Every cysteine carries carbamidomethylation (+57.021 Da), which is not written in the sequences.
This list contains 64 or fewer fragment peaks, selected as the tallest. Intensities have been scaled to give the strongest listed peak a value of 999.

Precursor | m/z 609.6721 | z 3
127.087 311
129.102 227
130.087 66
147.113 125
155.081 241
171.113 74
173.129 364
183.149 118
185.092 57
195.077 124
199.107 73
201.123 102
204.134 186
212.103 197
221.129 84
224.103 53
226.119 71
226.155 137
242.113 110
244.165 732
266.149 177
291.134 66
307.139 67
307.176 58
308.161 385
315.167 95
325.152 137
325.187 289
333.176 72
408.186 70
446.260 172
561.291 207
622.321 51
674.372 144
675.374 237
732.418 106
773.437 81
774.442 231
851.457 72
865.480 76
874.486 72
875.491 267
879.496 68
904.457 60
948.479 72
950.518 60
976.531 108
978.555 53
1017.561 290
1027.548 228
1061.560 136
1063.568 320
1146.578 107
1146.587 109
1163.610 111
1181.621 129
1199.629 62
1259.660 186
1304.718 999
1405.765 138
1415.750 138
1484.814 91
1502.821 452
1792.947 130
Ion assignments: y1 +K at 147.113, y2 +P at 244.165, y7 at 865.480, y8 +L at 978.555, y11 +PQT at 1304.718, y12 +T at 1405.765, y13 +P at 1502.821, b2 +NP at 212.103, b3 +L at 325.187, y1-H2O at 129.102, y1-NH3 at 130.087, y2-H2O at 226.155, y13-H2O at 1484.814, b2-NH3 at 195.077, b3-H2O at 307.176, b3-NH3 at 308.161
Rank 1: NPLPTPQTLHEELIPK
Probability: 0.99
Not ruled out: n/a
Formula: C83H135N21O25 | Theoretical neutral mass: 1825.9938 Da | Precursor mass error: +0.4 ppm | Explained intensity: 39% | Backbone bonds with an ion: 8 of 15 | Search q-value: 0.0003 | Protein: Thypedin (NEMVEDRAFT_v1g238389, A7RHW3) | Species: Nematostella vectensis

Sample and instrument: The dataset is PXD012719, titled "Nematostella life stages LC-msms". The sample was obtained from Nematostella vectensis. The protease used was trypsin. The experiment used Q Exactive as its mass spectrometer. The software merged each recognised isotope cluster into one peak at charge 1.